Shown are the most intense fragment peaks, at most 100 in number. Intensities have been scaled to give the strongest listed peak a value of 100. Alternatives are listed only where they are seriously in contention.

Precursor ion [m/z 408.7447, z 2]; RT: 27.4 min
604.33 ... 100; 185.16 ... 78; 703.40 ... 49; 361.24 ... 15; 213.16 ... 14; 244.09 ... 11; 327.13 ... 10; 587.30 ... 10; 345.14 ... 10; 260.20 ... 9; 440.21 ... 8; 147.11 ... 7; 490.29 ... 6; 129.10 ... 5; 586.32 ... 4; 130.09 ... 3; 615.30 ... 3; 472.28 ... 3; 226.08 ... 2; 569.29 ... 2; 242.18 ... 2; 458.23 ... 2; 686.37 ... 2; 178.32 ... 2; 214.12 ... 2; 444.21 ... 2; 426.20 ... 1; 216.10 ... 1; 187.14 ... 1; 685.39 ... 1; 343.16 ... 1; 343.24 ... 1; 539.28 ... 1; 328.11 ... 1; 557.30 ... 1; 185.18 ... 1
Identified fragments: 147.11 = y1; 260.20 = y2; 361.24 = y3; 490.29 = y4; 604.33 = y5; 703.40 = y6; 213.16 = b2; 557.30 = b5; 129.10 = y1-H2O; 130.09 = y1-NH3; 242.18 = y2-H2O; 343.24 = y3-H2O; 472.28 = y4-H2O; 586.32 = y5-H2O; 587.30 = y5-NH3; 685.39 = y6-H2O; 686.37 = y6-NH3; 539.28 = b5-H2O; 185.16 = a2; 214.12 = internal VN; 216.10 = internal NE-CO; 226.08 = internal NE-H2O; 244.09 = internal NE; 327.13 = internal NET-H2O; 343.16 = internal VNE; 345.14 = internal NET; 444.21 = internal VNET; 458.23 = internal NETL
Best hit: LVNETLK [very strong, 99%]
Mods: none
Elemental formula: C36H65N9O12
Monoisotopic mass: 815.4753 Da
Precursor error: -0.5 ppm
Matched intensity: 95%
Bond coverage: 6 of 6
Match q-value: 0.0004
From protein: BolA-like protein-domain containing protein (FGENESH: predicted gene_7.526, A0A0K3CII8)
Residues: 106-112
Species: Rhodotorula toruloides
Neutral mass: 815.475 Da

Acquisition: Species in the dataset: Yarrowia lipolytica and Rhodotorula toruloides. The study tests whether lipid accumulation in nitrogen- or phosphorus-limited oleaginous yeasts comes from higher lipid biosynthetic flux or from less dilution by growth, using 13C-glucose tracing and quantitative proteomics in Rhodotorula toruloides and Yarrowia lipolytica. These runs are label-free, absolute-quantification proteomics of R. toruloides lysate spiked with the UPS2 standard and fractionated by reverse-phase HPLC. Peptides were produced with trypsin as the protease. Fragmentation | HCD.